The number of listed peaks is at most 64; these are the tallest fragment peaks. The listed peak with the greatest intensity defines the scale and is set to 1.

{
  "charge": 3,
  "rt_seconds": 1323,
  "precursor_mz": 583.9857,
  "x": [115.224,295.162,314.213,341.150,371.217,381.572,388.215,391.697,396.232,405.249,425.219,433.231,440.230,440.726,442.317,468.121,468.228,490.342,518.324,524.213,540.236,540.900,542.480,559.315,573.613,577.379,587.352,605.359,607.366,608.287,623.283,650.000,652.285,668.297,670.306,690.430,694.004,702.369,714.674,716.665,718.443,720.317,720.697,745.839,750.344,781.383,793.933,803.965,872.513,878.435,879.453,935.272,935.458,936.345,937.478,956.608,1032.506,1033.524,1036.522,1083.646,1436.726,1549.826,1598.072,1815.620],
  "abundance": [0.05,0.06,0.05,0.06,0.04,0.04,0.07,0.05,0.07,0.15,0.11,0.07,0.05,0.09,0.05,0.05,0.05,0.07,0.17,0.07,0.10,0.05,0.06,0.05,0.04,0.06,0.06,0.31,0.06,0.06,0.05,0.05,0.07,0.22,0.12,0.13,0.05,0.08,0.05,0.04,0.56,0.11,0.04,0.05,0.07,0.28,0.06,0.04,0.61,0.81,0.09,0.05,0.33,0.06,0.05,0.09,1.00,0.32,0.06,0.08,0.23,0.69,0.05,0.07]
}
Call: TVIKYLPGPLQDMFK (possible); TVLKYLPGPLQDMFK (possible)
What each peak is, taking the likeliest candidate:
425.219,y_3
668.297,y_5
781.383,y_6
878.435,y_7
935.458,y_8
468.228,y_8 2+
1032.506,y_9
1549.826,y_13
605.359,b_5
718.443,b_6
872.513,b_8
587.352,b_5-H2O
518.324,int(IKYL)

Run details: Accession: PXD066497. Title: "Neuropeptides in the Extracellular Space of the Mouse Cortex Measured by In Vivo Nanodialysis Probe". Origin (species): Mus musculus. The analysis was done without digesting the sample with a protease. MS used: timsTOF Pro.